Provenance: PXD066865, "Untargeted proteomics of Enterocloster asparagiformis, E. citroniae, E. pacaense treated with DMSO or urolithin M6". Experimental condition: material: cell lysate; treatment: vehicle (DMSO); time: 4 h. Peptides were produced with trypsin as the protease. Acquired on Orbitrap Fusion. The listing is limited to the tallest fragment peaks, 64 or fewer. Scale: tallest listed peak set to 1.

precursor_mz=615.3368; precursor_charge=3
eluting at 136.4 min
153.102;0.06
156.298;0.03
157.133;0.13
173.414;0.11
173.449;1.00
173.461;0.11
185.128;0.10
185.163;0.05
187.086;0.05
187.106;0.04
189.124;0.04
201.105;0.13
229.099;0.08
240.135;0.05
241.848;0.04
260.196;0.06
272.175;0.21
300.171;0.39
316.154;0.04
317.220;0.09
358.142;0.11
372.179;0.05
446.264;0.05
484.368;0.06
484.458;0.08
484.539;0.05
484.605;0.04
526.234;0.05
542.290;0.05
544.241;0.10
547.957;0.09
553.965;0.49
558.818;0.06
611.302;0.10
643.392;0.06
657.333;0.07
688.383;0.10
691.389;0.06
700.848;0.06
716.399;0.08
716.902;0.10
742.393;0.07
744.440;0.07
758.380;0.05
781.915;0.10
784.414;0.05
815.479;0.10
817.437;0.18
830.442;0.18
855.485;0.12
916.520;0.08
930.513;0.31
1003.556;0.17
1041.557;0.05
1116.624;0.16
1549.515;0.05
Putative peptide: LAPMESVLSTATHFVLK
ID confidence: very high, 99%
Mods: none
Molecular formula: C84H138N20O24S
Backbone bonds with an ion: 10 of 16
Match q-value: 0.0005
Order taken from the database: L1-A2, E5-V7, H13-V15, L16-K17
Peaks accounted for:
157.133,a2
185.128,b2
260.196,y2
358.142,PME internal
544.241,PMESV internal
553.965,y15^3+
558.818,y10^2+
643.392,y5
716.399,y13^2+
716.902,y13^2+ isotope
744.440,y6
781.915,y14^2+
815.479,y7
830.442,y15^2+
916.520,y8
1003.556,y9